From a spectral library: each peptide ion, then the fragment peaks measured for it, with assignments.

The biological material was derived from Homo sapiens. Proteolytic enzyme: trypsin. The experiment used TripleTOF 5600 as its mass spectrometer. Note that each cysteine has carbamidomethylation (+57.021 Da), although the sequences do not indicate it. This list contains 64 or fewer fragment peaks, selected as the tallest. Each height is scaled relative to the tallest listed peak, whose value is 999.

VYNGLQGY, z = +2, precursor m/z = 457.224
(86.097,224) <imm(L/I)>;
(129.100,135);
(136.076,314) <imm(Y)>;
(182.082,452) <y1>;
(193.096,378);
(235.149,135) <a2>;
(239.104,493) <y2>;
(278.115,135);
(285.152,179);
(286.083,314);
(288.206,179);
(304.095,677);
(311.148,180);
(322.107,999);
(332.179,172);
(332.199,283);
(335.141,192);
(367.167,146) <y3>;
(404.205,248);
(434.198,159) <b4>;
(488.295,146);
(502.256,192);
(514.216,134);
(519.290,225);
(527.342,179);
(534.247,270);
(545.297,180);
(547.282,146) <b5>;
(552.266,146);
(569.245,146);
(569.291,191);
(602.279,179);
(630.294,146);
(649.306,134);
(672.421,134);
(675.354,224) <b6>;
(714.344,90) <b7-H2O>;
(715.329,90) <b7-NH3>;
(716.309,90);
(717.413,90);
(732.382,134) <b7>;
(751.348,90);
(784.493,90);
(814.520,134)
Confidence in the match: 95%

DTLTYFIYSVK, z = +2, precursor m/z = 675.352
(86.097,481) <imm(L/I)>;
(120.082,220) <imm(F)>;
(136.075,213) <imm(Y)>;
(144.066,125);
(187.144,125) <internal TL-CO>;
(189.087,275) <a2>;
(199.074,300) <b2-H2O>;
(215.140,238) <internal TL>;
(217.081,326) <b2>;
(233.167,213);
(237.128,150);
(243.140,113);
(246.181,129) <y2>;
(252.123,119);
(265.122,288);
(277.158,116);
(285.159,200);
(311.142,288);
(312.156,453) <b3-H2O>;
(330.160,186) <b3>;
(332.164,113);
(333.202,175);
(333.223,263);
(339.166,125);
(346.182,188);
(357.205,170);
(395.207,154);
(410.184,138);
(412.190,213);
(413.208,326) <b4-H2O>;
(424.227,200);
(431.213,250) <b4>;
(432.239,154);
(444.232,138);
(496.278,441) <y4>;
(511.266,126);
(525.281,263);
(554.278,191);
(573.313,123);
(592.344,138) <y5-NH3>;
(609.366,344) <y5>;
(614.318,129);
(627.805,213);
(658.400,241);
(666.355,145) <precursor-H2O++>;
(670.317,150);
(741.354,132) <b6>;
(756.423,999) <y6>;
(756.452,153);
(798.953,173);
(870.554,129);
(884.440,175);
(912.460,191);
(912.487,179);
(919.491,573) <y7>;
(919.512,701);
(919.529,393);
(920.474,126);
(999.614,116);
(1020.503,125);
(1020.529,814) <y8>;
(1020.563,729);
(1133.647,338);
(1154.599,157)
Confidence in the match: 99%

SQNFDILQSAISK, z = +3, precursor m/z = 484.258
(84.048,231);
(86.097,999) <imm(L/I)>;
(120.081,163) <imm(F)>;
(130.067,138);
(159.090,396);
(175.125,244);
(199.070,189) <b2-NH3>;
(216.099,177) <b2>;
(227.066,149);
(234.148,271) <y2>;
(245.076,284);
(262.119,201);
(272.172,154);
(287.141,246);
(298.140,377);
(300.177,300);
(304.167,256);
(326.134,164);
(330.142,242) <b3>;
(344.154,393);
(377.147,269) <internal NFD>;
(417.238,189);
(417.255,435);
(435.241,177);
(439.215,191);
(443.221,178);
(477.221,173) <b4>;
(488.225,187);
(499.256,137);
(505.303,653) <y5>;
(527.270,255);
(534.266,217);
(534.289,244);
(546.276,350);
(546.295,515);
(546.312,136);
(592.226,390);
(592.244,363) <b5>;
(615.344,244) <y6-H2O>;
(616.332,664) <y6-NH3>;
(633.342,489);
(633.364,516) <y6>;
(633.382,353);
(643.309,214);
(647.322,231);
(647.342,952);
(647.371,297);
(648.332,338);
(670.279,200);
(677.331,142) <a6>;
(680.371,137);
(687.315,309) <b6-H2O>;
(688.302,195) <b6-NH3>;
(698.320,190);
(698.356,573);
(699.341,175);
(705.317,488) <b6>;
(705.341,219);
(738.348,162);
(746.446,291) <y7>;
(789.356,215);
(807.377,203);
(808.354,243);
(818.435,174)
Confidence in the match: 99%

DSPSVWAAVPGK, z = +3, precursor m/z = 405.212
(130.049,30);
(130.065,91);
(143.082,21) <internal AA>;
(159.090,126) <imm(W)>;
(167.080,32);
(175.070,151) <a2>;
(185.090,51);
(186.123,28) <y2-H2O>;
(187.085,34);
(203.066,144) <b2>;
(204.132,108) <y2>;
(254.114,29);
(258.125,23) <internal WA>;
(266.153,79);
(271.667,41) <y6++>;
(283.176,48) <y3-H2O>;
(284.161,49) <y3-NH3>;
(301.187,999) <y3>;
(327.647,36);
(329.166,38);
(351.130,28);
(353.179,24);
(356.194,45) <y7-NH3++>;
(364.708,46) <y7++>;
(369.139,123) <b4-H2O>;
(372.173,30);
(387.150,34) <b4>;
(400.240,36);
(400.258,167) <y4>;
(428.242,22);
(440.218,27);
(450.199,40);
(468.207,140) <b5-H2O>;
(470.243,98) <internal PSVW>;
(471.277,138);
(471.293,188) <y5>;
(471.314,41);
(472.306,22);
(486.227,28) <b5>;
(506.285,198) <y10++>;
(523.262,25);
(539.264,26);
(541.285,29) <y11-NH3++>;
(542.304,77);
(542.333,333) <y6>;
(543.326,52);
(596.260,24);
(612.310,59) <internal PSVWAA>;
(612.342,32);
(614.288,21);
(654.262,27);
(654.294,39) <b6-H2O>;
(657.334,26);
(672.297,63) <b6>;
(672.322,35);
(725.329,40) <b7-H2O>;
(728.393,45);
(728.417,35) <y7>;
(743.344,77) <b7>;
(796.340,22);
(796.372,42) <b8-H2O>;
(814.381,40) <b8>;
(827.475,30) <y8>;
(914.491,30)
Confidence in the match: 99%

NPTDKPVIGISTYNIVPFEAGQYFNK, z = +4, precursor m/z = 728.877
(86.096,344) <imm(L/I)>;
(120.080,94) <imm(F)>;
(136.080,141);
(217.134,177);
(245.124,124);
(245.140,82);
(261.157,120) <y2>;
(278.116,189) <internal YN>;
(283.149,85);
(368.158,93);
(374.173,188) <internal PFE>;
(408.221,82) <y3>;
(428.187,76);
(445.201,93);
(445.232,83);
(549.229,85);
(556.289,117);
(562.311,91);
(564.316,76);
(571.289,93) <y4>;
(579.270,84);
(585.315,73);
(594.338,105);
(594.822,96);
(600.780,212) <y10++>;
(600.803,256);
(603.320,133) <b12-H2O++>;
(630.300,119);
(634.329,82);
(637.299,135);
(653.326,76) <b6>;
(685.331,128);
(694.357,82);
(719.373,73);
(750.887,284) <b14++>;
(751.416,82);
(752.388,106) <b7>;
(752.425,82);
(756.386,193);
(793.450,100);
(807.438,237) <b15++>;
(827.385,93);
(827.419,259) <y7>;
(865.452,82);
(865.516,81);
(866.481,141);
(922.504,251) <b9>;
(956.439,189) <y8>;
(956.472,228);
(956.494,83);
(957.414,117);
(959.564,73);
(1035.620,120);
(1075.524,94);
(1103.513,200) <y9>;
(1103.542,83);
(1122.625,83) <b11>;
(1183.578,111);
(1188.660,73);
(1200.527,213);
(1200.572,999) <y10>;
(1200.605,486);
(1206.672,82);
(1223.676,181) <b12>
Confidence in the match: 99%